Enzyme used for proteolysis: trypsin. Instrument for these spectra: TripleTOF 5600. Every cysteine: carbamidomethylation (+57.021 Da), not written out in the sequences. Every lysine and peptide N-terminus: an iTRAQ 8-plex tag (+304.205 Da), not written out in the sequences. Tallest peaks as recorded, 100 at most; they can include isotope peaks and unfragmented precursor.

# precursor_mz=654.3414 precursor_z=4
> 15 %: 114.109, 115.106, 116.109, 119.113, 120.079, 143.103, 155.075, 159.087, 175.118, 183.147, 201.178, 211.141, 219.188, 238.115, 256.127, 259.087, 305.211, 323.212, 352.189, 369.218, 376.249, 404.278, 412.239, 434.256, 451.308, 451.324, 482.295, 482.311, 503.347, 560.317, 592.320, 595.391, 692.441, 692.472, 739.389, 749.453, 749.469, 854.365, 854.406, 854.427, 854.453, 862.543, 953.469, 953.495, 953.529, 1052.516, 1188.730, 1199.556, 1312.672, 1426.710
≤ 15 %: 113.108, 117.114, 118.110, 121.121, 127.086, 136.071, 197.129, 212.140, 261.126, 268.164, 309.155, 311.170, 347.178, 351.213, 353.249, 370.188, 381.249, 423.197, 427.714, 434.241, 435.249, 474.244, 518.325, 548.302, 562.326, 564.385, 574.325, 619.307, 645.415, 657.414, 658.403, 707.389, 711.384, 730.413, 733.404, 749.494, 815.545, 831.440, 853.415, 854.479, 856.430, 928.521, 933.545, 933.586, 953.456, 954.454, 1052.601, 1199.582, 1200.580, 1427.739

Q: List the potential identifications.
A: ETGFDVVM(ox)INPGTALGPLIPPR
Estimated confidence: secure

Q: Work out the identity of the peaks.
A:
- 369.218: y3
- 692.441: y6
- 854.427: b5
- 953.495: b6
- 482.311: y4
- 595.391: y5
- 352.189: y3-NH3
- 862.543: y8
- 592.320: b3
- 749.469: y7
- 1188.730: y12
- 175.118: y1
- 238.115: int PGT-H2O
- 305.211: whole tag
- 114.109: tag reporter
- 1426.710: b10
- 739.389: b4
- 119.113: tag reporter
- 1312.672: b9
- 434.256: b1
- 256.127: int PGT
- 116.109: tag reporter
- 115.106: tag reporter
- 121.121: tag reporter
- 113.108: tag reporter
- 1199.582: b8
- 381.249: int LGPL
- 933.586: y9
- 118.110: tag reporter
- 117.114: tag reporter
- 268.164: int LGP
- 351.213: y3-H2O
- 518.325: int PLIPP
- 574.325: b3-H2O
- 1200.580: b8+i